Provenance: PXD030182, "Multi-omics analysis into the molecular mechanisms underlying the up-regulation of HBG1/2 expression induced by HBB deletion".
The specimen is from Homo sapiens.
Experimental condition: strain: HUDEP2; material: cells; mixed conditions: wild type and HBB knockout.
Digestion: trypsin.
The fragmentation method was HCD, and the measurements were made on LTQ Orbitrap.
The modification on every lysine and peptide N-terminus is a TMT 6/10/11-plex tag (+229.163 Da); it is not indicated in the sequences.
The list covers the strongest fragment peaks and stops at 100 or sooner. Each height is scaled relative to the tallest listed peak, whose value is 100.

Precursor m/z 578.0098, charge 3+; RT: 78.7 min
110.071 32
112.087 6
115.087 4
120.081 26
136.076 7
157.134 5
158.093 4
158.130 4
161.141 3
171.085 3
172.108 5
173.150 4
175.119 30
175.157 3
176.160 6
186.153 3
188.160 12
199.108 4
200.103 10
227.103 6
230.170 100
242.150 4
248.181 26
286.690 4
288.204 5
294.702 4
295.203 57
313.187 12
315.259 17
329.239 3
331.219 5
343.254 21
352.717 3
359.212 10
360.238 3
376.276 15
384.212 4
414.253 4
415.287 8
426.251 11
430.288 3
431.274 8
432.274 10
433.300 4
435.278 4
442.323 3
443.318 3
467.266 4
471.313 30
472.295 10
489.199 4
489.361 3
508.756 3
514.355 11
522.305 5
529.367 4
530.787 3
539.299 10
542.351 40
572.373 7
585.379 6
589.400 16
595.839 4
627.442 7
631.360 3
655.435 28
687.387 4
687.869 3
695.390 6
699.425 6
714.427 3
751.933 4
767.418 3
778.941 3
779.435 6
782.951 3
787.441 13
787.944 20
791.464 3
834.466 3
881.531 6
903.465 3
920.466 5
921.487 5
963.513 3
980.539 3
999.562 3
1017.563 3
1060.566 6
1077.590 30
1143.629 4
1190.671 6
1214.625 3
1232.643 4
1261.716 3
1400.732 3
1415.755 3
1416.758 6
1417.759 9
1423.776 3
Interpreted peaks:
ion	m/z
tag ion	230.170
y3^2+	295.203
b3	542.351
y1	175.119
b2	471.313
y7	1077.590
b4	655.435
imm. F	120.081
b1	343.254
a1	315.259
y3	589.400
internal-QAL	313.187
a3	514.355
y5^2+	426.251
y7^2+	539.299
internal-QA	200.103
internal-GK	415.287
y3-17	572.373
a4	627.442
internal-PE	227.103
y7-17	1060.566
imm. R-17	112.087
y8	1190.671
y10^2+	695.390
b6	881.531
internal-QA-28	172.108
b8	1143.629
y1-17	158.093
internal-PE-28	199.108
internal-PEFD	489.199
y3-17^2+	286.690
y8^2+	595.839
y9^2+	631.360
y5-17	834.466
y6	980.539
y9	1261.716
a2	443.318
y7-17^2+	530.787
y4^2+	352.717
y6-17	963.513
Sequence: IQALPEFDGKR
Estimated confidence: confident
Not ruled out: none in contention
Mods: only the fixed ones
Chemical formula: C73[13C]8H132N18[15N]2O21
Monoisotopic mass: 1731.0085 Da
Neutral mass: 1731.008 Da
Specificity: one end was not made by the enzyme
Residues the ladder does not order: G9-K10